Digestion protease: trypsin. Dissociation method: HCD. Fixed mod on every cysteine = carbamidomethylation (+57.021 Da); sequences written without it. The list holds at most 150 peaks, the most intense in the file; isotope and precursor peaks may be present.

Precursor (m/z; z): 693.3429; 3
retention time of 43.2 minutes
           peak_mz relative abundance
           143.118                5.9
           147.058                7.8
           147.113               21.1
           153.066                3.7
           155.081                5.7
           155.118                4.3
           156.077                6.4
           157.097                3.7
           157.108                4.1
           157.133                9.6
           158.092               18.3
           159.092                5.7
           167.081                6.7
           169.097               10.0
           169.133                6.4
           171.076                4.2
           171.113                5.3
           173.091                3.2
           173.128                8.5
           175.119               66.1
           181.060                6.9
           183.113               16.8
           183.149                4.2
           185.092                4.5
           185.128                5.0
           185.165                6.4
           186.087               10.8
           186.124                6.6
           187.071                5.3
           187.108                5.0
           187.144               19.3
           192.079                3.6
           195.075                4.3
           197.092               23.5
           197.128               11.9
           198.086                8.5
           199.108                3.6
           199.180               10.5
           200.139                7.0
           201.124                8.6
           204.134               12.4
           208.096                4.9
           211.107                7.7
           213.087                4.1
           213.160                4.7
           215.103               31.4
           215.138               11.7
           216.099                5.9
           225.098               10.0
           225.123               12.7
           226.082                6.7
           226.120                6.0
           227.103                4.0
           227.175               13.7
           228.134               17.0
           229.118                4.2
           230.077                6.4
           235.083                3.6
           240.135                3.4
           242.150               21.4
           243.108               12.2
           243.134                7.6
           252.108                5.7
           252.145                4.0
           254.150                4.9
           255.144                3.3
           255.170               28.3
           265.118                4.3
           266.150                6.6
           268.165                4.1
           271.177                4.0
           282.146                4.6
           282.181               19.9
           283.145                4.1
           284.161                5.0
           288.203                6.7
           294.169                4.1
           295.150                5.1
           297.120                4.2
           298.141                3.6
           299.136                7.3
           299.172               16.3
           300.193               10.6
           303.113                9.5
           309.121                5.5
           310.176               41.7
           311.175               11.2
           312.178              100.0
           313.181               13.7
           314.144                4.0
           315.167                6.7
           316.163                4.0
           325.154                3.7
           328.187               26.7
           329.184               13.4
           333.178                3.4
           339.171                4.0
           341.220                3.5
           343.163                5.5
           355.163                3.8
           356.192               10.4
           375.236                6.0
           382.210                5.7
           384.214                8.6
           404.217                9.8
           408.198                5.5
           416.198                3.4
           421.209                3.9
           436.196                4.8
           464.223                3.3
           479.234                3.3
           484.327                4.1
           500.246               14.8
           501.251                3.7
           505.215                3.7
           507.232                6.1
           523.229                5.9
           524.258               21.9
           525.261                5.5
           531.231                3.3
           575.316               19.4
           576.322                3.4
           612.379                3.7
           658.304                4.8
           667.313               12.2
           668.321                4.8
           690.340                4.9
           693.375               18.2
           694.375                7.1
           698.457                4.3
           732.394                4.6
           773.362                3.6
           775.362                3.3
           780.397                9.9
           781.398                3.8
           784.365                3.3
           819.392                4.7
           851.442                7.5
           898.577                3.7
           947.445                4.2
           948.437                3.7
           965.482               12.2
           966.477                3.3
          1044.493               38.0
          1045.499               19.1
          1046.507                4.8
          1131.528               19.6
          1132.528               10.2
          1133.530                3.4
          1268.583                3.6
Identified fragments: y1 = 175.119, y2 = 288.203, y3 = 375.236, y5 = 575.316, y6 = 690.340, y7 = 819.392, y8 = 947.445, y9 = 1044.493, y10 = 1131.528, y11 = 1268.583, b2 = 215.103, b3 = 328.187, y1-H2O = 157.108, y1-NH3 = 158.092, y2-NH3 = 271.177, b2-H2O = 197.092, b3-H2O = 310.176, a2 = 187.108, a3 = 300.193, IAP internal = 282.181, PSN internal = 299.136, PQE internal = 355.163, PSNH internal = 436.196, PSNHS internal = 523.229, y5 isotope = 576.322, y9 isotope = 1045.499, y9 2nd isotope = 1046.507, y10 isotope = 1132.528, y10 2nd isotope = 1133.530
Candidate: (ac)-ATLIAPSNHSPQEDAESLR, 0.99
Calculated mass: 2077.0076 Da | Error: -0.4 ppm